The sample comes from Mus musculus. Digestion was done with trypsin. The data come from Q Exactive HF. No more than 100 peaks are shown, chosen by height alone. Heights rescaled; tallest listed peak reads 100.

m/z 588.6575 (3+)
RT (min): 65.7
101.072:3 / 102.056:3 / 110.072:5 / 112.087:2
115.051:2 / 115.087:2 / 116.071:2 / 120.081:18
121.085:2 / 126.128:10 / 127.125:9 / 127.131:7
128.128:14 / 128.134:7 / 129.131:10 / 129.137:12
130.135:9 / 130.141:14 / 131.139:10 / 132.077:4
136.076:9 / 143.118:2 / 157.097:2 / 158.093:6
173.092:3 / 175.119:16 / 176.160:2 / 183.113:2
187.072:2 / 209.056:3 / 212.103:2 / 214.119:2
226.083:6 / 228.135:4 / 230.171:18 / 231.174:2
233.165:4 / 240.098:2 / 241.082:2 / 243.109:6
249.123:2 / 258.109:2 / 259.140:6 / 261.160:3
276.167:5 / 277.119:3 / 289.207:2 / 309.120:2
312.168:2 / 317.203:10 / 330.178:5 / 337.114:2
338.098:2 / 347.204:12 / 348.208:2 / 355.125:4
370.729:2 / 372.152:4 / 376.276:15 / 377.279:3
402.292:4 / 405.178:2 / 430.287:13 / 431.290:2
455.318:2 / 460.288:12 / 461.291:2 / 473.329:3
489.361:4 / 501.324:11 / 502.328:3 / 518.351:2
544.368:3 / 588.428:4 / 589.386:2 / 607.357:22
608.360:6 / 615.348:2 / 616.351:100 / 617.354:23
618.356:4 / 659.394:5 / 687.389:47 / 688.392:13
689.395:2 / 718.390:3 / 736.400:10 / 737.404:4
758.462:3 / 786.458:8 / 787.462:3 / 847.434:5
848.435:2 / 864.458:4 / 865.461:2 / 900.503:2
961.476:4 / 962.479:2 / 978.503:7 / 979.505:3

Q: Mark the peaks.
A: 175.119 -> y1 +R, 276.167 -> y2 +T, 347.204 -> y3 +A, 460.288 -> y4 +L, 607.357 -> y5 +F, 736.400 -> y6 +E, 864.458 -> y7 +Q, 978.503 -> y8 +N, 317.203 -> b1 +[+229.1629]-S, 430.287 -> b2 +L, 501.324 -> b3 +A, 616.351 -> b4 +D, 687.389 -> b5 +A, 786.458 -> b6 +V, 900.503 -> b7 +N, 158.093 -> y1-NH3, 259.140 -> y2-NH3, 330.178 -> y3-NH3, 718.390 -> y6-H2O, 847.434 -> y7-NH3, 961.476 -> y8-NH3, 289.207 -> a1, 402.292 -> a2, 473.329 -> a3, 659.394 -> a5, 758.462 -> a6, 173.092 -> internal-AT, 187.072 -> internal-AD, 214.119 -> internal-VN, 233.165 -> internal-FL-CO, 240.098 -> internal-QE-H2O, 243.109 -> internal-NQ, 249.123 -> internal-EF-CO, 258.109 -> internal-QE, 261.160 -> internal-FL, 277.119 -> internal-EF, 372.152 -> internal-NQE, 405.178 -> internal-QEF, 101.072 -> Q immonium, 102.056 -> E immonium, 112.087 -> R-NH3 immonium, 120.081 -> F immonium, 230.171 -> whole tag, 126.128 -> reporter, 127.125 -> reporter, 127.131 -> reporter, 128.128 -> reporter, 128.134 -> reporter, 129.131 -> reporter, 129.137 -> reporter, 130.135 -> reporter, 130.141 -> reporter, 131.139 -> reporter, 121.085 -> F immonium iso1, 231.174 -> whole tag iso1, 348.208 -> y3 iso1, 431.290 -> b2 iso1, 461.291 -> y4 iso1, 502.328 -> b3 iso1, 608.360 -> y5 iso1, 617.354 -> b4 iso1, 618.356 -> b4 iso2, 688.392 -> b5 iso1, 689.395 -> b5 iso2, 737.404 -> y6 iso1, 787.462 -> b6 iso1, 848.435 -> y7-NH3 iso1, 865.461 -> y7 iso1, 962.479 -> y8-NH3 iso1, 979.505 -> y8 iso1

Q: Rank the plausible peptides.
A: [+229.1629]-SLADAVNQEFLATR [99%]

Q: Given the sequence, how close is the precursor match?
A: m/z (calc) = 588.6545; error = +5.1 ppm.

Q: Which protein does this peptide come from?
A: Desmin (Des, P31001), residues 91 to 104.

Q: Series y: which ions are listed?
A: y1, y2, y3, y4, y5, y6, y7 and y8.

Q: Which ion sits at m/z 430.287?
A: m/z 430.287 is assigned as b2, that is, the first 2 residues (SL), charge 1+.